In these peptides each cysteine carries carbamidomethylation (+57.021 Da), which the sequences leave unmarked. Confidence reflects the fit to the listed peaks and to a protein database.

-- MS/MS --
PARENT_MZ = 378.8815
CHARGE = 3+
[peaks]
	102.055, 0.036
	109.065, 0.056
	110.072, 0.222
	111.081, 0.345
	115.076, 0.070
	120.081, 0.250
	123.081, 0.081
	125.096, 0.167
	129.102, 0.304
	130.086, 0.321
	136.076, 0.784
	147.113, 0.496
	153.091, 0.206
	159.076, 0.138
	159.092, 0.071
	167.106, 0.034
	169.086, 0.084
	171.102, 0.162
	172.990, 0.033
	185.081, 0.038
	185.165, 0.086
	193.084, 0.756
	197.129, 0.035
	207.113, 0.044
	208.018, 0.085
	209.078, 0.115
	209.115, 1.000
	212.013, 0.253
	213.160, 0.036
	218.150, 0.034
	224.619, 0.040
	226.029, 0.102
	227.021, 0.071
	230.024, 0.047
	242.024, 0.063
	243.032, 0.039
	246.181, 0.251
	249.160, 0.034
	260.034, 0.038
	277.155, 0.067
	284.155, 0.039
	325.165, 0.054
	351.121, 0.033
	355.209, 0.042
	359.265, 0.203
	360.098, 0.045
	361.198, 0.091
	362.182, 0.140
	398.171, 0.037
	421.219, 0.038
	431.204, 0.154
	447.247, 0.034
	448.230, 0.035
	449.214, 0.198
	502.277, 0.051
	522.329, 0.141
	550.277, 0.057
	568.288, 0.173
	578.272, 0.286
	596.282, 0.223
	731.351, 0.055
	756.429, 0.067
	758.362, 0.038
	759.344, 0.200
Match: QIHSFYLVK
Match confidence: low, 50%
Close rivals: QIHSFYIVK (low, 50%)
Leucine and isoleucine cannot be told apart here.
Measured neutral mass: 1133.623 Da
Identified fragments (first sequence): y1 at 147.113 | y2 at 246.181 | y3 at 359.265 | y4 at 522.329 | y6 at 756.429 | y7++ at 447.247 | y1-H2O at 129.102 | y1-NH3 at 130.086 | b3-H2O at 361.198 | b3-NH3 at 362.182 | b4-H2O at 448.230 | b4-NH3 at 449.214 | b4-H2O++ at 224.619 | b5-NH3 at 596.282 | b6-H2O at 758.362 | b6-NH3 at 759.344 | internal SFY at 398.171 | immonium H at 110.072 | immonium F at 120.081 | immonium Y at 136.076

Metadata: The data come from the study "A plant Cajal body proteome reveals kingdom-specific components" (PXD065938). Material from Nicotiana benthamiana was analysed. Recorded for this sample: material: leaf; extract: streptavidin-enriched biotinylated proteins; treatment: biotin labelling; method: Q Exactive HF, top7; pooled peak list. The protein sample was treated with trypsin for digestion. Charge deconvolution was applied to those fragments whose charge was readable.